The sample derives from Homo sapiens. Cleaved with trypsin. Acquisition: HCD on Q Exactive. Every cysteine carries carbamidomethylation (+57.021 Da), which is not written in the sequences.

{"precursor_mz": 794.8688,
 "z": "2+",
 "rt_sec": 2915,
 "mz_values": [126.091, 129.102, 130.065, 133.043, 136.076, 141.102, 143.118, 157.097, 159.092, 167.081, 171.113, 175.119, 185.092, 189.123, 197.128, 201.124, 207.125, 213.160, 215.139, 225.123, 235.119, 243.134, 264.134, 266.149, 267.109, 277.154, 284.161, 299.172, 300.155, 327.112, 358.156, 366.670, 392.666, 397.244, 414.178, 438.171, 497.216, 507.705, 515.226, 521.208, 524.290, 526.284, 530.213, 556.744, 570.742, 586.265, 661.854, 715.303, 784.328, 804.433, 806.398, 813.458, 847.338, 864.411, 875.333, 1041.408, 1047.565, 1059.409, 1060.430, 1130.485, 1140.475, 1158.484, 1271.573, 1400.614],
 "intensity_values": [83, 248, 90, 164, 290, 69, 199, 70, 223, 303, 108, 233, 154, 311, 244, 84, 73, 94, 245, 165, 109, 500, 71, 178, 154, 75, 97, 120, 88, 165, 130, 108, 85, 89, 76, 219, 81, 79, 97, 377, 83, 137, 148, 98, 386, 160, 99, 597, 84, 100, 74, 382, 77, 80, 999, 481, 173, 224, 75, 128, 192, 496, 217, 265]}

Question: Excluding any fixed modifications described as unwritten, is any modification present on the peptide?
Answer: Modifications to report: none.

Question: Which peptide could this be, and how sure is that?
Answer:
#1 HEFTAECPSVLELG (confidence 0.99)

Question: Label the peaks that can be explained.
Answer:
189.123 y2 +LG
267.109 b2 +HE
414.178 b3 +F
515.226 b4 +T
586.265 b5 +A
715.303 b6 +E
875.333 b7 +C
438.171 b7(2+)
1059.409 b9 +PS
530.213 b9(2+)
1158.484 b10 +V
1271.573 b11 +L
1400.614 b12 +E
171.113 y2-H2O
300.155 y3-H2O
497.216 b4-H2O
1041.408 b9-H2O
521.208 b9-H2O(2+)
1140.475 b10-H2O
570.742 b10-H2O(2+)
847.338 a7
157.097 PS-CO internal
167.081 PS-H2O internal
185.092 PS internal
213.160 VL internal
215.139 LE-CO internal
225.123 LE-H2O internal
243.134 LE internal
266.149 PSV-H2O internal
284.161 PSV internal
397.244 PSVL internal
526.284 PSVLE internal
133.043 immonium C(cam)